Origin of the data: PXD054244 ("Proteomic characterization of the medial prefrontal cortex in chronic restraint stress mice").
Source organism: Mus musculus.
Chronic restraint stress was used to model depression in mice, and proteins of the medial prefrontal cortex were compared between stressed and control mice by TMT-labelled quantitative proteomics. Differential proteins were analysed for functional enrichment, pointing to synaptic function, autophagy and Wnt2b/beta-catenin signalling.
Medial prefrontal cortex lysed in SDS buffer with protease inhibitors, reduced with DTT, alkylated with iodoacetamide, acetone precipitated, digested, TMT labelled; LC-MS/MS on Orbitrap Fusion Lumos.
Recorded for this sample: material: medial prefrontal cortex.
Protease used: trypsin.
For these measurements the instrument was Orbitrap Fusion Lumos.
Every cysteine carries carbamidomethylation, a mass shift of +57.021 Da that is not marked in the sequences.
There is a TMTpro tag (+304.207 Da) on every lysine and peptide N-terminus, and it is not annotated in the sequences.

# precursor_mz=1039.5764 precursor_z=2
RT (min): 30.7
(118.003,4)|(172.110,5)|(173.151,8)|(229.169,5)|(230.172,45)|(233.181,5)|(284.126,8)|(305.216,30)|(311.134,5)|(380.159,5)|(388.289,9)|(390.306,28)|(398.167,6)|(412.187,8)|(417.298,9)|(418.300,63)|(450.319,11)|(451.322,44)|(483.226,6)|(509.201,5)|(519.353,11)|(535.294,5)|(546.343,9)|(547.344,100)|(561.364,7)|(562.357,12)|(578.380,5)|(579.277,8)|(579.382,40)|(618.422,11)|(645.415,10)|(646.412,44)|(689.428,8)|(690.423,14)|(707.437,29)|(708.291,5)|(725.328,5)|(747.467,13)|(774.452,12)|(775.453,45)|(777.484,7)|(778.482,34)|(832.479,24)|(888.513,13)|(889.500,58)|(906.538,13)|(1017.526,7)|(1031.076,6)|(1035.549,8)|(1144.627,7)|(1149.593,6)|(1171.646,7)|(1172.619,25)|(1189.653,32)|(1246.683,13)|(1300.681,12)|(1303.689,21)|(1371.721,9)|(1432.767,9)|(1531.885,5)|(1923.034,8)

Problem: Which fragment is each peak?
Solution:
451.322	y_1 +K
579.382	y_2 +Q
707.437	y_3 +Q
778.482	y_4 +A
906.538	y_5 +Q
1189.653	y_8 +PGE
1246.683	y_9 +G
1303.689	y_10 +G
418.300	b_1 +L
547.344	b_2 +E
646.412	b_3 +V
775.453	b_4 +E
832.479	b_5 +G
889.500	b_6 +G
1172.619	b_9 +PGE
1300.681	b_10 +Q
1371.721	b_11 +A
562.357	y_2-NH3
689.428	y_3-H2O
690.423	y_3-NH3
1171.646	y_8-H2O
390.306	a_1
519.353	a_2
618.422	a_3
1144.627	a_9
1031.076	precursor-NH3^2
284.126	int. PGE
412.187	int. PGEQ
483.226	int. PGEQA
305.216	intact tag

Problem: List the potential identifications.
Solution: LEVEGGPGEQAQQK
Reliability: 99%

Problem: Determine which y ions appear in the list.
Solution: y1, y2, y3, y4, y5, y8, y9 and y10.